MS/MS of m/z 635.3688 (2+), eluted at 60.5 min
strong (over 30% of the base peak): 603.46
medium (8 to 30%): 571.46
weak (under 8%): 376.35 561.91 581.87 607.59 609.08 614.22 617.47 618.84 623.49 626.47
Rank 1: (+229.16)-LM(+15.99)LM(+15.99)SGK(+229.16) (0.80)
Observed mass: 1268.723 Da
Fragment assignments: b3 603.46; prec-H2O²⁺ 626.47

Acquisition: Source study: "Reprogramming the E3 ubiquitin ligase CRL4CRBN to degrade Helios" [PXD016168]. In terms of species, the sample is from Homo sapiens. Experimental condition: run type: fraction series; strain: Jurkat; material: cells; health: T-cell acute lymphoblastic leukemia cell line; time: 4 hours; tmt channels: vehicle (DMSO) x3, ALV1 1 µM, ALV2 1 µM; fraction: 18. The proteins had been digested by trypsin. Setup: Orbitrap Fusion Lumos, CID. Fragments were measured at unit resolution, so match them within 0.5 m/z.